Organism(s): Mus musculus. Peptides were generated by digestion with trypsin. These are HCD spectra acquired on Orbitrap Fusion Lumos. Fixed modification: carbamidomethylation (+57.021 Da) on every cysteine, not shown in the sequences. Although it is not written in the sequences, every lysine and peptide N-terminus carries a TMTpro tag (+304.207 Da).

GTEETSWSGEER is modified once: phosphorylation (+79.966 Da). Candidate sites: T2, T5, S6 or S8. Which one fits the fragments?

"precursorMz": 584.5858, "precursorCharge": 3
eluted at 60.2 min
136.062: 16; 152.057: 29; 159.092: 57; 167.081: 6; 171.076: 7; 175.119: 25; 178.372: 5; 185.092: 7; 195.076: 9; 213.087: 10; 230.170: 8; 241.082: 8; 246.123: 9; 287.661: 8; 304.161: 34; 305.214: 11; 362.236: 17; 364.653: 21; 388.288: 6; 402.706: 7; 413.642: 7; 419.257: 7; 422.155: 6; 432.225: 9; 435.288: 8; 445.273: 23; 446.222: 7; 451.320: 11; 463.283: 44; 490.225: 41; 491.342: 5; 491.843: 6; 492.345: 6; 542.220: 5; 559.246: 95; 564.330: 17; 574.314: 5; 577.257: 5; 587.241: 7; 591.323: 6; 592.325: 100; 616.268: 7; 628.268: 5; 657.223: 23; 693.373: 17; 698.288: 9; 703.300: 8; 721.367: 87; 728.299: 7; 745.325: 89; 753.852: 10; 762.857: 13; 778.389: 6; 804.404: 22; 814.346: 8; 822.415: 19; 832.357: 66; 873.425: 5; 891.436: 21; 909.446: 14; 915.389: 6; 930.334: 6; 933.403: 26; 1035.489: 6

The modification lies on S8, hence GTEETSWS[Phospho]GEER. Checked against y6++ at 422.155, y5 at 657.223 and b6 at 909.446: S8 fits, no fit for S6. Ion evidence (y5 at 657.223, b5 at 822.415 and b6 at 909.446) fits S8, not T5. It is S8, and not T2, that fits b2 at 463.283, b3 at 592.325 and b4 at 721.367.

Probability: 99%
Peak annotations: 592.325 b3, 559.246 y5-H3PO4, 745.325 y6-H3PO4, 721.367 b4, 832.357 y7-H3PO4, 159.092 immonium W, 463.283 b2, 490.225 y4, 304.161 y2, 933.403 y8-H3PO4, 175.119 y1, 445.273 b2-H2O, 657.223 y5, 804.404 b5-H2O, 891.436 b6-H2O, 822.415 b5, 362.236 b1, 693.373 a4, 564.330 a3, 909.446 b6, 305.214 tag ion, 435.288 a2, 413.642 y6-NH3++, 930.334 y7, 422.155 y6++, 574.314 b3-H2O